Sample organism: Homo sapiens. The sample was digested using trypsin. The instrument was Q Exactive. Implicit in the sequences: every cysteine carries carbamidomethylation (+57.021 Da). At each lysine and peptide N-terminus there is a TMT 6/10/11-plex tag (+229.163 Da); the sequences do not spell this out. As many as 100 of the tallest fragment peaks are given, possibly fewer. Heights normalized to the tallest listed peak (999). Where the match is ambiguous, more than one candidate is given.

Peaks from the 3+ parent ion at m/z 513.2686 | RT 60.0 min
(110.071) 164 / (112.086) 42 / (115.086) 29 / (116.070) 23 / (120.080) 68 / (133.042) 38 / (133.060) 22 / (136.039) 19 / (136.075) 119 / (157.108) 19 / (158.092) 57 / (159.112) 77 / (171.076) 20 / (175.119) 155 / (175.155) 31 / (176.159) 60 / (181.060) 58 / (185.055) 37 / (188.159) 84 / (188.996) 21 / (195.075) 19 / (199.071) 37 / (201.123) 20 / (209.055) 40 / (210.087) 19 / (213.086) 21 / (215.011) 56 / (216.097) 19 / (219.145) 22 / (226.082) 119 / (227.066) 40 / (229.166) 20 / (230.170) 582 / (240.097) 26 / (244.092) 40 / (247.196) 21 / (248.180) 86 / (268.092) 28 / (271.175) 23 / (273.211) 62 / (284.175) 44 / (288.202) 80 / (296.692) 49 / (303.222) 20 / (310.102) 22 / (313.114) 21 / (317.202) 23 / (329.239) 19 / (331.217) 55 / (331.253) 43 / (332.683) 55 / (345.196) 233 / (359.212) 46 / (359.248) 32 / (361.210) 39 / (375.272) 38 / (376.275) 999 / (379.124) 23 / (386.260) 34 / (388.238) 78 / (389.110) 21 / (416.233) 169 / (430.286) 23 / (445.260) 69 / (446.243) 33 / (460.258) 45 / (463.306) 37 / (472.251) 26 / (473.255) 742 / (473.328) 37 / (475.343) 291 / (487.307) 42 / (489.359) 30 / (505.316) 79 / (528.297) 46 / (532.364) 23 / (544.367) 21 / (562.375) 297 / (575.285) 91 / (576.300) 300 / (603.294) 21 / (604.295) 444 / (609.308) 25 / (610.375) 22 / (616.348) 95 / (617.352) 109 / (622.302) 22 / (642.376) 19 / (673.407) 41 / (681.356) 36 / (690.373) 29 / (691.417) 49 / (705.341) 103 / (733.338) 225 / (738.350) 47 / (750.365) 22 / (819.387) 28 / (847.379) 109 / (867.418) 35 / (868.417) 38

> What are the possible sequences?
DAGMENESVK (confident)

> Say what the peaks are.
376.28 → y(1)
475.34 → y(2)
562.38 → y(3)
691.42 → y(4)
345.20 → b(1)
416.23 → b(2)
473.26 → b(3)
604.30 → b(4)
733.34 → b(5)
847.38 → b(6)
359.25 → y(1)-NH3
544.37 → y(3)-H2O
673.41 → y(4)-H2O
317.20 → a(1)
388.24 → a(2)
445.26 → a(3)
576.30 → a(4)
705.34 → a(5)
819.39 → a(6)
216.10 → int. EN-CO
226.08 → int. EN-H2O
244.09 → int. EN
230.17 → cleaved tag

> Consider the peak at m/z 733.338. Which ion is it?
The ion at m/z 733.338 is b(5), corresponding to the first 5 residues (DAGME), charge 1+.

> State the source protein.
Leucine zipper protein 1 (LUZP1, Q86V48), residues 710 to 719.